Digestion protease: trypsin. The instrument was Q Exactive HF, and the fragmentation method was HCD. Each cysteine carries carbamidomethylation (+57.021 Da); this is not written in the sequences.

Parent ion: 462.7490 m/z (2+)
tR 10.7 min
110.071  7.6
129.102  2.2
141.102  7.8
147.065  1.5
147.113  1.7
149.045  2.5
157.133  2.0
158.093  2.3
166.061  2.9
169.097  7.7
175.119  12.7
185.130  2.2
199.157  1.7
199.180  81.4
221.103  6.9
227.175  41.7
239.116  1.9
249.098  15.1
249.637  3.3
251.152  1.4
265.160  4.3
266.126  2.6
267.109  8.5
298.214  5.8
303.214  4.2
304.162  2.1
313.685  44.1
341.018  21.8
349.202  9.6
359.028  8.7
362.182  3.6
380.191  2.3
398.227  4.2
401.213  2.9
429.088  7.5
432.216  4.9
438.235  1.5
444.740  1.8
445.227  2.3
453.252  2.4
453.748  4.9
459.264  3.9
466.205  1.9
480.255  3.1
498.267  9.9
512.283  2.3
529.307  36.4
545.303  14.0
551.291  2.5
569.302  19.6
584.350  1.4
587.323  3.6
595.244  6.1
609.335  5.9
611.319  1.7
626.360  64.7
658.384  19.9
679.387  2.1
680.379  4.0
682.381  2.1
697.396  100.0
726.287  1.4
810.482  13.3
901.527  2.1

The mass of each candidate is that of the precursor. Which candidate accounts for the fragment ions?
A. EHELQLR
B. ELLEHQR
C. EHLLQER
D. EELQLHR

C. b and y ions matched in the spectrum: 4 for A, 2 for B, 8 for C and 2 for D.

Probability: 99%
Ions assigned:
| m/z | ion |
|---|---|
| 110.071 | immonium H |
| 158.093 | y1-NH3 |
| 175.119 | y1 |
| 239.116 | a2 |
| 249.098 | b2-H2O |
| 267.109 | b2 |
| 304.162 | y2 |
| 362.182 | b3-H2O |
| 380.191 | b3 |
| 398.227 | y6++ |
| 432.216 | y3 |
| 453.748 | prec-H2O++ |
| 545.303 | y4 |
| 658.384 | y5 |
Another precursor seems to contribute: HQEAEMAQNAVR [z=3] - b2 266.126, y4 459.264, b4 466.205, y5 587.323, b5 595.244, b6 726.287